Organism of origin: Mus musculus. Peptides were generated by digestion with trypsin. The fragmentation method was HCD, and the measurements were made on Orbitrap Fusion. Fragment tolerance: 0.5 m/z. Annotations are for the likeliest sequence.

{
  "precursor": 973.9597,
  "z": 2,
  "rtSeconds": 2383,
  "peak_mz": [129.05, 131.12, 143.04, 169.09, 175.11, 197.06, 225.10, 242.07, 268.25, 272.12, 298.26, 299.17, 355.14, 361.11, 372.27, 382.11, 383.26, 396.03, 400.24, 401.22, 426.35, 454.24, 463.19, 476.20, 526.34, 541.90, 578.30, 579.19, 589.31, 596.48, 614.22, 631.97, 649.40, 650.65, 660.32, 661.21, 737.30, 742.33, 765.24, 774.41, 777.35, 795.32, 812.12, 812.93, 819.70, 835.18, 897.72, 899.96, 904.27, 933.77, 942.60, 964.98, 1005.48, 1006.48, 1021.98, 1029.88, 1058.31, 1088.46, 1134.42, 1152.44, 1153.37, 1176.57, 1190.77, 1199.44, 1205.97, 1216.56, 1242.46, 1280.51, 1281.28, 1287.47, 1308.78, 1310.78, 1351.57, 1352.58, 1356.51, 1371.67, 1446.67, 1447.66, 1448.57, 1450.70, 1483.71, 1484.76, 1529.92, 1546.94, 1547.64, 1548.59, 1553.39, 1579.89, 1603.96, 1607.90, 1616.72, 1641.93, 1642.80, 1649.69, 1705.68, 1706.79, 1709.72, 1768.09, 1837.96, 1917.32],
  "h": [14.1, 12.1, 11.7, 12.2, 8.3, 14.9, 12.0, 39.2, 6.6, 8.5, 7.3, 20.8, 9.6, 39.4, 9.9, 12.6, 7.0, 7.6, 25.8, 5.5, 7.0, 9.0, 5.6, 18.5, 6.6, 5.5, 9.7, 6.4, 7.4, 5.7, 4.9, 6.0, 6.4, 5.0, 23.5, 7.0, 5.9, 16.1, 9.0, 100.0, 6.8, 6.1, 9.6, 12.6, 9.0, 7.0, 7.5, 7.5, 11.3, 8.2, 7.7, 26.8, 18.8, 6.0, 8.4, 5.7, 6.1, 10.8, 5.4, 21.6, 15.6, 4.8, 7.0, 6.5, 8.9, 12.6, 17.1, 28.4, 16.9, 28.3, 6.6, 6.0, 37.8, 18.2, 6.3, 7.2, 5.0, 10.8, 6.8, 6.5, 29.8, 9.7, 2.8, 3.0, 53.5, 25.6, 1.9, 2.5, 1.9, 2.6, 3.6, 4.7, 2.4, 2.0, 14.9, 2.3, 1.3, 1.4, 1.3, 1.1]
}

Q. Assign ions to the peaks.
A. [(175.11, "y1"), (361.11, "y3"), (476.20, "y4"), (589.31, "y5"), (660.32, "y6"), (904.27, "y8"), (1005.48, "y9"), (1152.44, "y10"), (1280.51, "y11"), (1351.57, "y12"), (1450.70, "y13"), (1547.64, "y14"), (774.41, "y14++"), (1705.68, "y16"), (242.07, "b2"), (299.17, "b3"), (400.24, "b4"), (596.48, "b6"), (795.32, "b8"), (942.60, "b9"), (1287.47, "b12"), (1134.42, "y10-H2O"), (225.10, "b2-NH3"), (382.11, "b4-H2O"), (578.30, "b6-H2O"), (649.40, "b7-H2O"), (777.35, "b8-H2O"), (372.27, "a4"), (964.98, "precursor-H2O++"), (401.22, "b4 iso1"), (661.21, "y6 iso1"), (1006.48, "y9 iso1"), (1153.37, "y10 iso1"), (1352.58, "y12 iso1"), (1548.59, "y14 iso1"), (1706.79, "y16 iso1")]

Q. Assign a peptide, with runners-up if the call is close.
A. LQGTPVAQM(+15.99)TEDAIDGER - 0.99

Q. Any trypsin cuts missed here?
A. No missed cleavages.

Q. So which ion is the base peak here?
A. m/z: 774.41 | Ion: y14++ | Description: the last 14 residues (PVAQMTEDAIDGER), charge 2+